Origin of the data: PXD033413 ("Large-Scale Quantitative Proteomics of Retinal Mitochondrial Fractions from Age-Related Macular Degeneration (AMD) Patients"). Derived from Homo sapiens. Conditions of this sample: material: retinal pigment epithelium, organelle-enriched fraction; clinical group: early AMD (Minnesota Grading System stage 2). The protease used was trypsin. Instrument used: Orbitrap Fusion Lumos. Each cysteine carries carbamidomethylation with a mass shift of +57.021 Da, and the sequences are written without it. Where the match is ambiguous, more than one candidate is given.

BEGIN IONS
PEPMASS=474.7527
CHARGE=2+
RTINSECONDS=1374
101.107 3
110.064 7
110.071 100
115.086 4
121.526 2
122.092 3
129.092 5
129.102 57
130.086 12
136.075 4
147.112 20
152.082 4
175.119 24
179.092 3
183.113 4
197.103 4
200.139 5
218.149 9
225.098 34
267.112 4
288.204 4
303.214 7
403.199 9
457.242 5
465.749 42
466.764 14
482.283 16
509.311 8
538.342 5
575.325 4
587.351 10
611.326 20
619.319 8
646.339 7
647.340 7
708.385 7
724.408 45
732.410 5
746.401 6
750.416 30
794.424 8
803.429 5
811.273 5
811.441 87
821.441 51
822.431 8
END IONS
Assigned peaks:
- 110.071: imm(H)
- 175.119: y1
- 197.103: a2
- 225.098: b2
- 288.204: y2
- 465.749: precursor-H2O^2
- 482.283: y4
- 611.326: y5
- 724.408: y6
- 811.441: y7
First choice: HSLEGHLR, 0.99
Modified residues: none | Formula: C40H65N15O12 | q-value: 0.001 | From protein: Cationic amino acid transporter 2 (SLC7A2, P52569) | Position in protein: 605-612 | Protein's organism: Homo sapiens | Stretches of unproven order: G5-H6